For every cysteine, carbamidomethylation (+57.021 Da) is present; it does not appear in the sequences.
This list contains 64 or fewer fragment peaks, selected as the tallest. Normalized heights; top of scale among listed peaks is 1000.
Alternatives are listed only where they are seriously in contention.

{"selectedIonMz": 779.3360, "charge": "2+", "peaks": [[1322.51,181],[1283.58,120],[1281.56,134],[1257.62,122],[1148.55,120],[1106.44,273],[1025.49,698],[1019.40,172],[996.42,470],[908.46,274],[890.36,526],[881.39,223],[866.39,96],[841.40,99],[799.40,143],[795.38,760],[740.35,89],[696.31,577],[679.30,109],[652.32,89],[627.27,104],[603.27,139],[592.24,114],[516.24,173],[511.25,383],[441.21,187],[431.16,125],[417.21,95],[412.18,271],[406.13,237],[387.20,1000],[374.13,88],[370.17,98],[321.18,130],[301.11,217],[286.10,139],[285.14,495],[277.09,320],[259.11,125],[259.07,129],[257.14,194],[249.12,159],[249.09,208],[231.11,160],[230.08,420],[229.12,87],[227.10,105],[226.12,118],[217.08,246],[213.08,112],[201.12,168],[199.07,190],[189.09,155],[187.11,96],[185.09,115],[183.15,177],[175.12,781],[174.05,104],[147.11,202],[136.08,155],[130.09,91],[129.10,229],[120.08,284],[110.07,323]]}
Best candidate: EFDGLDTTCAICR
Probability: 0.90
Bonds covered: 5 of 12; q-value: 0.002; Order not shown by the fragments: E1-F2, D3-L5, C9-C12
Interpreted peaks:
175.12 y1+
996.42 y8+
120.08 imm. F
881.39 y7+
441.21 y7++
249.12 a2+
1281.56 y11+
431.16 b4-H2O+
259.11 b2-H2O+
679.30 y5+
374.13 b3-H2O+

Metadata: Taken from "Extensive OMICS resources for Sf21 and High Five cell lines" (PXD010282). Species listed for the study: Spodoptera frugiperda and Trichoplusia ni. Experimental condition: strain: Sf21; material: cells; extract: tryptic peptides, high pH reversed-phase prefractionated; method: MaxQuant Andromeda peak list, HCD FTMS. Proteins were cut into peptides with trypsin. Peaks come from MaxQuant's processed lists, in which most multiply charged fragments are given as 1+.